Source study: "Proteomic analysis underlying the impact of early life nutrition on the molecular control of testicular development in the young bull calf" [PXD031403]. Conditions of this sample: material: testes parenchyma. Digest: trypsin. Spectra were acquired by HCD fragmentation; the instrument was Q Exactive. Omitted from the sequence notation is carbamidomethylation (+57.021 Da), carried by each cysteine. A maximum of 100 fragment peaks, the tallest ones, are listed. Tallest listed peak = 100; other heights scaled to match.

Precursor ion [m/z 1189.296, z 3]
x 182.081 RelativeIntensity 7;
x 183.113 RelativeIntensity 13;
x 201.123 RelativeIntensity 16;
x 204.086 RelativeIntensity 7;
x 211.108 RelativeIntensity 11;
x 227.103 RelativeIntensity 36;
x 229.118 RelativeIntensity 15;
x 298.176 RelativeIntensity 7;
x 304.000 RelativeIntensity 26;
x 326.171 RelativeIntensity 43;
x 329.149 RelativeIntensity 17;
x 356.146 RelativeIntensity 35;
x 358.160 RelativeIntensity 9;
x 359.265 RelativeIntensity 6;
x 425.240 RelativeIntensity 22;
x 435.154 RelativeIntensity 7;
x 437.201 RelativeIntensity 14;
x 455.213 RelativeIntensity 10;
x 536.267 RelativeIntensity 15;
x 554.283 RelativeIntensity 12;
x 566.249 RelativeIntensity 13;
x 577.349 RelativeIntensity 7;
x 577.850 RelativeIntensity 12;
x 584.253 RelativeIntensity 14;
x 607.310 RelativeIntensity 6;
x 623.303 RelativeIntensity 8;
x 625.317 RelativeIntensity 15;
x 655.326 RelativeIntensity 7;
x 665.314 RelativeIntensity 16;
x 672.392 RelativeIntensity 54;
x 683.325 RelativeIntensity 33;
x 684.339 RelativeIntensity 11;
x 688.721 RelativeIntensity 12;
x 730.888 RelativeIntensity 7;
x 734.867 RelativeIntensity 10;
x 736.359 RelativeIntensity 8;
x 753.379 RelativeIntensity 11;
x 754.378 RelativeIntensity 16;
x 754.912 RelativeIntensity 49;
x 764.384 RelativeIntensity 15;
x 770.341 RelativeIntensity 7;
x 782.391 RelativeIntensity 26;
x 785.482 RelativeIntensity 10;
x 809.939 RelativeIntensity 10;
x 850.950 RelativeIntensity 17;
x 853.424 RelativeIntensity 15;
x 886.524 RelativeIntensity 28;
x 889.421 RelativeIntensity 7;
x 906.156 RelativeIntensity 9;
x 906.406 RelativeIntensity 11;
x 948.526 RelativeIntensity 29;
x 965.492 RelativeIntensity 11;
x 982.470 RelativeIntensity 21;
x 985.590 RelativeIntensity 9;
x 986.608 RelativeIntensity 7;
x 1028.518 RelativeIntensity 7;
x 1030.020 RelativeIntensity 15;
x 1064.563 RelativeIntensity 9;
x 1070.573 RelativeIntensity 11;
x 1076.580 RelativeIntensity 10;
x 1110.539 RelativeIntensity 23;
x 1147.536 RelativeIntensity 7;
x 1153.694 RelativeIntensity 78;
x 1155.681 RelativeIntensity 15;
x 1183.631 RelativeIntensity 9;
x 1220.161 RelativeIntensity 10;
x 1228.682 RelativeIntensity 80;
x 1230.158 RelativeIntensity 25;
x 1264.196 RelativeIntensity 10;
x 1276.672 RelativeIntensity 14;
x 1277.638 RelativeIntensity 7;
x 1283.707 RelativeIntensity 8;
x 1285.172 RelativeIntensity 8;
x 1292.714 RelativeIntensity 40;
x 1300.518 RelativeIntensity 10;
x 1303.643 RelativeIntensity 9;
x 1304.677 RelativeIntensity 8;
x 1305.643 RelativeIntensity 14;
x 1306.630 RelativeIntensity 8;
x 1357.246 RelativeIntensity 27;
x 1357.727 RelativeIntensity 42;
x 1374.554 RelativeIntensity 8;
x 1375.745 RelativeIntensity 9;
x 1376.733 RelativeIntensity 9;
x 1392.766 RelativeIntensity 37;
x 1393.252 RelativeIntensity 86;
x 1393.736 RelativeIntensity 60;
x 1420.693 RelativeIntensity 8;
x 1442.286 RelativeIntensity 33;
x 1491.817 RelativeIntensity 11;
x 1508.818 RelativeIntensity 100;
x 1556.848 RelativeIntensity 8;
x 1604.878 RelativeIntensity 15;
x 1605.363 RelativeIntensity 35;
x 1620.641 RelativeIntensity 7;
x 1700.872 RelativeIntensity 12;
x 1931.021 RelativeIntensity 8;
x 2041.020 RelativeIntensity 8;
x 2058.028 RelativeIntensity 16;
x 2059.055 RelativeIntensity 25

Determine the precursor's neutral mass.
The value is 3564.866 Da, the product of (m/z − 1.00728) and 3.

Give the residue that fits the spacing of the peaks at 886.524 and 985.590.
The spacing of 99.066 matches valine (V), whose residue mass is 99.068.

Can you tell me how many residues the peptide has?
It has 34 residues.

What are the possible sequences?
EVEPEVVAEGAPGRPVAELQPEEPAVTLPSEVLK - confident

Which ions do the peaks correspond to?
[(201.12, "a2"), (211.11, "b2-H2O"), (227.10, "int EP"), (229.12, "b2"), (298.18, "int LPS"), (326.17, "int VEP"), (356.15, "int EPE"), (358.16, "b3"), (359.27, "y3"), (425.24, "int PEVV"), (437.20, "b4-H2O"), (455.21, "b4"), (566.25, "b5-H2O"), (577.35, "y11++"), (584.25, "b5"), (623.30, "int PEEPAV"), (625.32, "int PEVVAE"), (655.33, "a6"), (665.31, "b6-H2O"), (672.39, "y6"), (683.33, "b6"), (754.91, "y14++"), (764.38, "b7-H2O"), (782.39, "b7"), (785.48, "y7"), (809.94, "y15-H2O++"), (853.42, "b8"), (886.52, "y8"), (965.49, "b19++"), (982.47, "b9"), (985.59, "y9"), (1064.56, "y20-H2O++"), (1110.54, "b11"), (1153.69, "y11"), (1183.63, "p-NH3+++"), (1220.16, "y23-NH3++"), (1228.68, "y23++"), (1264.20, "y24++"), (1283.71, "y25-H2O++"), (1292.71, "y25++"), (1357.25, "y26++"), (1392.77, "y27++"), (1393.74, "y13-H2O"), (1420.69, "b14"), (1442.29, "y28++"), (1491.82, "y29++"), (1508.82, "y14"), (1604.88, "y31++"), (2041.02, "b20-NH3"), (2058.03, "b20")]

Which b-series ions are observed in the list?
b2, b3, b4, b5, b6, b7, b8, b9, b11, b14, b19 and b20.